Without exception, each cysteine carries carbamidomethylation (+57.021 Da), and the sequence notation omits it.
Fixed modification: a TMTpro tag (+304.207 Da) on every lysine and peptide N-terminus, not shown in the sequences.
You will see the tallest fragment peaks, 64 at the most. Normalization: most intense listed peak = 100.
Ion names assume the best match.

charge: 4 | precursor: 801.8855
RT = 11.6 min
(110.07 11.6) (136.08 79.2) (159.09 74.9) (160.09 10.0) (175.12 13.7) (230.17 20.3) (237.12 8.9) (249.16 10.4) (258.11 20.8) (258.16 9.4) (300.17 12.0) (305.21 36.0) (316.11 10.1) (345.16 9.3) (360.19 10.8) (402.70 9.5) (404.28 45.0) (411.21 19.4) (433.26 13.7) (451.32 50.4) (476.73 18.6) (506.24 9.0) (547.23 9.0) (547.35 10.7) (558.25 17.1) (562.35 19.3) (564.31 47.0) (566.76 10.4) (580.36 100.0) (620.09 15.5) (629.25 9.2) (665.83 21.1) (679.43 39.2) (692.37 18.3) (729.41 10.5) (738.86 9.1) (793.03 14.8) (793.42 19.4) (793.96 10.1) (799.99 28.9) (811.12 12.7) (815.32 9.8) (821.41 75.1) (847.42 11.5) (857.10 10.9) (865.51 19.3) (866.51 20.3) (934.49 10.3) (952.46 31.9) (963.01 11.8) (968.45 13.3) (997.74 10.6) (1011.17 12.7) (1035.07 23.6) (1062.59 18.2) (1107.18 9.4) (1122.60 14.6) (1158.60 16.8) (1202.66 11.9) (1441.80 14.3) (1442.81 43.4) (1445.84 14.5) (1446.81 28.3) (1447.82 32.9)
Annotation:
y1 +K: 451.32
y2 +E: 580.36
y3 +V: 679.43
y4 +W: 865.51
y4++: 433.26
b1 +V: 404.28
b2 +C: 564.31
b3 +Q: 692.37
b4 +E: 821.41
b5 +M: 952.46
y2-H2O: 562.35
y7-CH4SO: 1062.59
a4: 793.42
internal-QE: 258.11
internal-GEE: 316.11
Y immonium: 136.08
W immonium: 159.09
intact tag: 305.21
y4 13C: 866.51
Rank 1: VCQEMYLTYGDGEEVGGM(ox)WVEK, about even, 50%; alternatively VCQEM(ox)YLTYGDGEEVGGMWVEK, about even, 40%
Same sequence; the site is what is uncertain.
Species: Homo sapiens

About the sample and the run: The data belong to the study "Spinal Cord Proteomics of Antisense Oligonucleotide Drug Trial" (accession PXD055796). The biological material was derived from Homo sapiens. Enzyme: trypsin. Instrument and fragmentation method: Orbitrap Astral, HCD.